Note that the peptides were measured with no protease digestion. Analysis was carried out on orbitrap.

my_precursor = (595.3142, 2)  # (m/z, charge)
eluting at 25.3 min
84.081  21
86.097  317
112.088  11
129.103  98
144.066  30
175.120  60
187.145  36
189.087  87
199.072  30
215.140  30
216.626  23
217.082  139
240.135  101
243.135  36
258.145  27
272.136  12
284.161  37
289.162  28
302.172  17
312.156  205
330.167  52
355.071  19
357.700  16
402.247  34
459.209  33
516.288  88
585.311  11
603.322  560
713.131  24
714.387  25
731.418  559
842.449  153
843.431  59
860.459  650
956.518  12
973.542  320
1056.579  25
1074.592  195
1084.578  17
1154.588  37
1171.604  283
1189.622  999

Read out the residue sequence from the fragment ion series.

The precursor is at m/z 595.3142, its charge is 2+, and its neutral mass is 1188.614 Da.

y ions: C-terminus first, starting mass water plus a proton (19.018):
y1 175.120: +156.102 = R
y2 289.162: +114.042 = N
y3 402.247: +113.085 = L/I
y4 516.288: +114.041 = N
y5 603.322: +87.034 = S
y6 731.418: +128.096 = K
y7 860.459: +129.041 = E
y8 973.542: +113.083 = L/I
y9 1074.592: +101.050 = T
Gap between the last y ion and the whole peptide (MH+): 115.03 = D

The b-ion series, read from the N-terminus, with a start of 1.007 (one proton):
b2 217.082: +216.075 = maybe C + L/I, or D + T, or E + S; order not shown
b3 330.167: +113.085 = L/I
b4 459.209: +129.042 = E

DTIEKSNLNR, calculated mass 1188.610 Da, is the peptide that was matched. The ladders do not distinguish L from I.

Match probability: 99%
Fragment matches:
ion	m/z
y1	175.120
y2	289.162
y3	402.247
y4	516.288
y5	603.322
y6	731.418
y7	860.459
y8	973.542
y9	1074.592
b2	217.082
b3	330.167
b4	459.209
y2-NH3	272.136
y5-H2O	585.311
y6-NH3	714.387
y6-NH3++	357.700
y7-H2O	842.449
y7-NH3	843.431
y8-NH3	956.518
y9-H2O	1056.579
b2-H2O	199.072
b3-H2O	312.156
a2	189.087
a3	302.172
precursor	1189.622
internal-TI-CO	187.145
internal-TI	215.140
internal-EK-H2O	240.135
internal-IE	243.135
internal-EK	258.145
immonium K-NH3	84.081
immonium L/I	86.097
immonium R-NH3	112.088